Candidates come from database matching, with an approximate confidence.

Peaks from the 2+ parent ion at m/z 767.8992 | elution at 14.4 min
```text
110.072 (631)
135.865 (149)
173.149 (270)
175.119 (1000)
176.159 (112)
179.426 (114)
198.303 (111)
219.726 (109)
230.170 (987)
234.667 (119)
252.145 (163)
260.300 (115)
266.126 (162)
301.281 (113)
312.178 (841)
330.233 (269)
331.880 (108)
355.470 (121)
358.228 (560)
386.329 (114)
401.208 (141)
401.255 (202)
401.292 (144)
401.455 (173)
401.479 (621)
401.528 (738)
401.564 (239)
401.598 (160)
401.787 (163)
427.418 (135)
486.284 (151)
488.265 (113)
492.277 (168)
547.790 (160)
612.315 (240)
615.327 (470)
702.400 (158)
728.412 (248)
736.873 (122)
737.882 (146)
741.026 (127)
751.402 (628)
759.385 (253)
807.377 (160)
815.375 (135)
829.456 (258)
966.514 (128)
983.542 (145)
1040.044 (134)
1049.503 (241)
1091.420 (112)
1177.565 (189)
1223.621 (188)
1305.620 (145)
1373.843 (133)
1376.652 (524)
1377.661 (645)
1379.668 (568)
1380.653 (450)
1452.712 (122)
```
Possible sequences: {"(tmt)-QQELTHQEHR": "near certain, 99%"}
Modifications: a TMT 6/10/11-plex tag on the N-terminus
Chemical formula: C61[13C]4H104N21[15N]O21
Error: -0.8 ppm
Matched intensity: 43%
Cleavages seen: 9 of 9
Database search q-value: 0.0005
Protein's organism: Rattus norvegicus
Peak labels: 110.072 imm. H, 175.119 y(1), 230.170 intact tag, 312.178 y(2), 330.233 a(1), 358.228 b(1), 486.284 b(2), 547.790 b(7)^2, 612.315 b(8)^2, 615.327 b(3), 728.412 b(4), 759.385 precursor-NH3^2, 807.377 y(6), 829.456 b(5), 966.514 b(6), 1049.503 y(8), 1177.565 y(9), 1223.621 b(8)

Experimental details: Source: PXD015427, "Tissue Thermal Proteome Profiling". Source species: Rattus norvegicus. The proteins were cleaved with trypsin. Acquired on Q Exactive with HCD.